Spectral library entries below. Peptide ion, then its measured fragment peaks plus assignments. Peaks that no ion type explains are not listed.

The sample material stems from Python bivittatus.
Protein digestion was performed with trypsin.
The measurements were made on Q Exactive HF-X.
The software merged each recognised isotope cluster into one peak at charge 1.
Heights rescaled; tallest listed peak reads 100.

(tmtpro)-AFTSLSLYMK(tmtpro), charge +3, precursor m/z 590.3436
120.081/10 "immonium F"
136.076/96 "immonium Y"
173.129/13 "internal-SL-CO"
183.113/8 "internal-SL-H2O"
201.123/6 "internal-SL"
249.160/9 "internal-LY-CO"
277.155/3 "internal-LY"
305.214/9 "whole tag"
348.256/2 "a1"
376.252/24 "b1"
451.320/94 "y1"
523.320/23 "b2"
582.361/84 "y2"
606.357/19 "b3-H2O"
624.368/37 "b3"
683.405/4 "a4"
693.389/55 "b4-H2O"
711.400/54 "b4"
745.424/50 "y3"
796.489/4 "a5"
806.473/12 "b5-H2O"
824.484/16 "b5"
858.508/6 "y4"
883.520/3 "a6"
893.505/100 "b6-H2O"
911.516/42 "b6"
945.539/6 "y5"
1006.589/12 "b7-H2O"
1024.599/6 "b7"
How sure: 99%

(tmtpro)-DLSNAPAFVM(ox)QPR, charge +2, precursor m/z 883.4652
120.081/5 "immonium F"
175.119/9 "y1"
255.145/12 "y2-NH3"
272.172/9 "y2"
305.215/12 "whole tag"
400.231/6 "y3"
420.242/40 "b1"
483.267/5 "y4-CH4SO"
533.325/12 "b2"
620.359/10 "b3"
706.406/7 "a4"
734.401/17 "b4"
777.445/6 "a5"
805.438/36 "b5"
897.495/29 "y8-CH4SO"
961.491/11 "y8"
968.531/10 "y9-CH4SO"
973.528/15 "b7"
1082.574/9 "y10-CH4SO"
1092.604/8 "a8"
1120.596/10 "b8"
1169.607/17 "y11-CH4SO"
1191.670/11 "a9"
1219.665/7 "b9"
1233.604/5 "y11"
1282.692/39 "y12-CH4SO"
1346.688/12 "y12"
1765.922/100 "precursor"
How sure: 99%

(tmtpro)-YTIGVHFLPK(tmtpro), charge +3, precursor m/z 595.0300
110.072/100 "immonium H"
120.081/6 "immonium F"
136.076/1 "immonium Y"
257.140/5 "internal-HF-CO"
285.135/6 "internal-HF"
294.156/1 "internal-GVH"
305.214/7 "whole tag"
384.203/1 "internal-VHF"
398.218/2 "internal-HFL"
440.283/1 "a1"
451.320/19 "y1"
468.277/7 "b1"
488.282/19 "b6++"
548.373/87 "y2"
569.325/10 "b2"
643.446/1 "y3-H2O"
654.415/2 "a3"
661.456/13 "y3"
664.399/1 "b3-H2O"
682.410/10 "b3"
739.431/56 "b4"
808.526/6 "y4"
810.504/13 "a5"
838.499/79 "b5"
945.583/2 "y5"
975.557/2 "b6"
1094.631/8 "a7"
1122.625/11 "b7"
How sure: 99%

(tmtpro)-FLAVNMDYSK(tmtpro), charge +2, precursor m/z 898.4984
120.081/2 "immonium F"
136.076/1 "immonium Y"
305.214/5 "whole tag"
424.288/2 "a1"
451.320/9 "y1"
452.283/7 "b1"
538.352/3 "y2"
565.367/7 "b2"
636.404/8 "b3"
701.415/8 "y3"
735.473/6 "b4"
816.442/4 "y4"
849.516/3 "b5"
947.482/2 "y5"
980.559/1 "b6"
1061.526/6 "y6"
1095.583/6 "b7"
1160.593/4 "y7"
1231.631/4 "y8"
1258.647/3 "b8"
1344.716/3 "y9"
1795.984/100 "precursor"
How sure: 99%